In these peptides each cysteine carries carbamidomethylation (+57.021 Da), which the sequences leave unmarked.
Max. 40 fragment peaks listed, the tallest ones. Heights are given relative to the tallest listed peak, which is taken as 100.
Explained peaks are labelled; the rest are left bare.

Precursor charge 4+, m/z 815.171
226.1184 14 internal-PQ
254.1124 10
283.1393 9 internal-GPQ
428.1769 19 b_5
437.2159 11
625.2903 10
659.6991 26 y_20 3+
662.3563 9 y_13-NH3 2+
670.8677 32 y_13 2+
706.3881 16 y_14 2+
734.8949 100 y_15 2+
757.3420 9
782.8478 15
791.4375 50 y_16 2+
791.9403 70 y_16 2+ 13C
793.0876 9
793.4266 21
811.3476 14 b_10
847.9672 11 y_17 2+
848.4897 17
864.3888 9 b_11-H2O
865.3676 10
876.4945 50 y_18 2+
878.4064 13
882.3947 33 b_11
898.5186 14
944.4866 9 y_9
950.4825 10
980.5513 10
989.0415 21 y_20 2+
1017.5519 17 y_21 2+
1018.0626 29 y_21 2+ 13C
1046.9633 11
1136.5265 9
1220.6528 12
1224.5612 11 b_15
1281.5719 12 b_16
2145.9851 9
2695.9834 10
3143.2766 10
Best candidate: GPSGEPGTAGAP[+15.9949]GTAGPQGLLGAP[+15.9949]GILGLP[+15.9949]GSRGER (0.35); or something else (0.65)

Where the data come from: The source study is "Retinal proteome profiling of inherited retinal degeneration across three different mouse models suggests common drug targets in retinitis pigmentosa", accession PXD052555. Taxon: Mus musculus. The sample: material: retina; genotype: Pde6b rd10 homozygous; health: retinitis pigmentosa model; time: postnatal day 38; setting: dark rearing to postnatal day 28, then cyclic light rearing for 9 days; sex: female. Digestion: trypsin. Spectra from Q Exactive, fragmentation method HCD.